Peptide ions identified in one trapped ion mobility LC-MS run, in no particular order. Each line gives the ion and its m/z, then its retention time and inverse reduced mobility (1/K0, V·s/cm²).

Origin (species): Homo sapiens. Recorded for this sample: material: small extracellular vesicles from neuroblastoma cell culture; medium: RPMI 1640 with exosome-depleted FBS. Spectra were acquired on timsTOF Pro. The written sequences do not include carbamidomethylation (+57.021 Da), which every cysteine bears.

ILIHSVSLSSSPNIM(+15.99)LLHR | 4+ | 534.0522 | 35.6 min | 0.837
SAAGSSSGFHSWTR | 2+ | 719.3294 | 14.7 min | 0.994
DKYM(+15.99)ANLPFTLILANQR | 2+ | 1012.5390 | 47.0 min | 1.168
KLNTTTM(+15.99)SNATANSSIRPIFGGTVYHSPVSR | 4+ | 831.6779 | 27.0 min | 1.035
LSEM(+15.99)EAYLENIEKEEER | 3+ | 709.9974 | 31.1 min | 0.941
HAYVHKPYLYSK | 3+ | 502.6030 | 10.6 min | 0.816
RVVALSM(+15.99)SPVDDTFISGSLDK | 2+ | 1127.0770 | 37.4 min | 1.227
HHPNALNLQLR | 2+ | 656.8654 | 17.4 min | 0.956
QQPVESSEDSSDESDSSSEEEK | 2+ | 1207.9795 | 10.9 min | 1.161
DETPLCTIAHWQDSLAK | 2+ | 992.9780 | 43.9 min | 1.179
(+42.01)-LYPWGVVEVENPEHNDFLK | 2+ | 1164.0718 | 51.2 min | 1.316
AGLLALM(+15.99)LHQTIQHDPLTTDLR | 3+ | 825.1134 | 40.7 min | 0.979
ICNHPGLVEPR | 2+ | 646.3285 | 13.9 min | 0.949
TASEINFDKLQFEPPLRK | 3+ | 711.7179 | 35.3 min | 0.910
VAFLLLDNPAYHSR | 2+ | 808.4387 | 38.8 min | 1.076
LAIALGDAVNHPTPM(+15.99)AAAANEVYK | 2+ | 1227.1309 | 33.1 min | 1.336
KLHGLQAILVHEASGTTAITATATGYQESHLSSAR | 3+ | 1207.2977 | 34.8 min | 1.344
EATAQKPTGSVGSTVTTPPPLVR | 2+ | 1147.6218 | 25.5 min | 1.208
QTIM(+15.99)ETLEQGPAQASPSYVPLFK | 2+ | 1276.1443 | 45.0 min | 1.290
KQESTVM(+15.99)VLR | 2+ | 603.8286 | 12.1 min | 0.908
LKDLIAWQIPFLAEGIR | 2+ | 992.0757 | 55.9 min | 1.163
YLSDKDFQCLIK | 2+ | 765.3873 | 33.1 min | 1.064
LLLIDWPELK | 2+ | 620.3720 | 52.7 min | 0.922
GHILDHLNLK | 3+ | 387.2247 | 20.7 min | 0.719
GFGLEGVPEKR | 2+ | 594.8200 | 21.0 min | 0.906
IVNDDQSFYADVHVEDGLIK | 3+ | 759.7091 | 38.4 min | 0.997
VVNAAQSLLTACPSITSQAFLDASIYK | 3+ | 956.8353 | 53.8 min | 1.166
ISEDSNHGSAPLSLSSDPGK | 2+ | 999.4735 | 20.0 min | 1.124
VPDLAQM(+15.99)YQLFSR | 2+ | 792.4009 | 40.3 min | 1.042
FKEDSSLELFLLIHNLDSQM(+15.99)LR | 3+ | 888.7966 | 51.9 min | 1.103
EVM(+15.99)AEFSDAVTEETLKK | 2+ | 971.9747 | 28.4 min | 1.210
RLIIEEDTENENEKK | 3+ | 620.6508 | 13.8 min | 0.892
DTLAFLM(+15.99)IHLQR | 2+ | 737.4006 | 43.2 min | 1.053
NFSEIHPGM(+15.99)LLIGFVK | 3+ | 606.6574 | 45.4 min | 0.872
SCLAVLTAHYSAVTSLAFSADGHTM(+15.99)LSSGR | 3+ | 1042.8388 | 43.4 min | 1.236
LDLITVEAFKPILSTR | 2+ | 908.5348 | 49.3 min | 1.192
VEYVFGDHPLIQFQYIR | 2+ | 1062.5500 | 46.4 min | 1.213
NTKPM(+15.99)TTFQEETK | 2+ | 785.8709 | 10.8 min | 1.012
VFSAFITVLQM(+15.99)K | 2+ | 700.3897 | 46.3 min | 1.024
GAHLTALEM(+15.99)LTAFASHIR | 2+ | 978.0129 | 45.9 min | 1.234
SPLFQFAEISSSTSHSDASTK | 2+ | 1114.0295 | 36.0 min | 1.282
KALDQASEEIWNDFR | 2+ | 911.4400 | 38.1 min | 1.094
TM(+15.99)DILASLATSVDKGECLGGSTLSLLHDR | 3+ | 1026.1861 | 51.6 min | 1.207
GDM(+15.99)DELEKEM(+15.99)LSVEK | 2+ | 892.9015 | 17.5 min | 1.080
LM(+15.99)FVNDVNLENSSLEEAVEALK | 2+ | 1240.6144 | 54.4 min | 1.291
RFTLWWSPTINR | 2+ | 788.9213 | 41.8 min | 1.038
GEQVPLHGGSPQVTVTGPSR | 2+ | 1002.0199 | 22.0 min | 1.153
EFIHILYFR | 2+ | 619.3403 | 41.3 min | 0.925
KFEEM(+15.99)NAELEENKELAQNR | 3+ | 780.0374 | 17.8 min | 0.978